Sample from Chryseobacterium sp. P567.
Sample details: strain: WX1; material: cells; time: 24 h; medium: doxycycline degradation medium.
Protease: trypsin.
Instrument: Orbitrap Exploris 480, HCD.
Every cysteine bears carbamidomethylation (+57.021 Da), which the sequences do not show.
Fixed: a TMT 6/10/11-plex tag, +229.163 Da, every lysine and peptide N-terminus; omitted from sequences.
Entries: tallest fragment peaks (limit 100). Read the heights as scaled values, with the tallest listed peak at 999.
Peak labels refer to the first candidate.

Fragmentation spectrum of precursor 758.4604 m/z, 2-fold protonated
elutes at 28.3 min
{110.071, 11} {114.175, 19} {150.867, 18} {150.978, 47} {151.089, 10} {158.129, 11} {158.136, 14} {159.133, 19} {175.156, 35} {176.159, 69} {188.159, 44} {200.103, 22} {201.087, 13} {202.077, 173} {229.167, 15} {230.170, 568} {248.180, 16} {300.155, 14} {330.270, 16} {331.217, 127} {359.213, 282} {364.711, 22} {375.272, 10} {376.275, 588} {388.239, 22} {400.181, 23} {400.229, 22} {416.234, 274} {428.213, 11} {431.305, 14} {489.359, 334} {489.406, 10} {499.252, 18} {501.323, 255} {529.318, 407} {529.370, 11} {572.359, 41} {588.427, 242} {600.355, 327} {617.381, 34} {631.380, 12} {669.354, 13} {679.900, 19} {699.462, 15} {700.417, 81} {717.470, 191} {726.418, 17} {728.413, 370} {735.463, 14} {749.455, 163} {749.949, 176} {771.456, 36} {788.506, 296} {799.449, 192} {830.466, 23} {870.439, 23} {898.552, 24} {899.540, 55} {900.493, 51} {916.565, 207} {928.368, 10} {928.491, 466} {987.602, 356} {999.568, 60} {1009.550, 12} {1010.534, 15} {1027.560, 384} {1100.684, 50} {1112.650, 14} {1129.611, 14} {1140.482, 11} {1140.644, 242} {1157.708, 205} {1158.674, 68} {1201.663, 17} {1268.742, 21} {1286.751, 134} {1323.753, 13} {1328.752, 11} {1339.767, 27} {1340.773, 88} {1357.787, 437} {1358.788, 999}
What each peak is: 376.275 y1, 489.359 y2, 588.427 y3, 717.470 y4, 788.506 y5, 916.565 y6, 987.602 y7, 1100.684 y8, 1157.708 y9, 359.213 b1, 416.234 b2, 529.318 b3, 600.355 b4, 728.413 b5, 799.449 b6, 928.491 b7, 1027.560 b8, 1140.644 b9, 699.462 y4-H2O, 898.552 y6-H2O, 899.540 y6-NH3, 1009.550 b8-H2O, 1010.534 b8-NH3, 331.217 a1, 388.239 a2, 501.323 a3, 572.359 a4, 700.417 a5, 771.456 a6, 900.493 a7, 999.568 a8, 1112.650 a9, 749.455 prec-H2O 2+, 749.949 prec-NH3 2+, 200.103 internal AQ, 201.087 internal AE, 300.155 internal AEV, 400.181 internal AQAE, 428.213 internal QAEV, 230.170 tag ion
Putative peptide: EGIAQAEVIK, secure
Formula: C62[13C]8H120N14[15N]2O20 | Monoisotopic mass: 1514.9074 Da | Error: -0.8 ppm | Share of listed intensity explained: 73% | Cleavages seen: 9 of 9 | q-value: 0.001 | Measured neutral mass: 1514.906 Da | Residues whose order the peaks leave open: none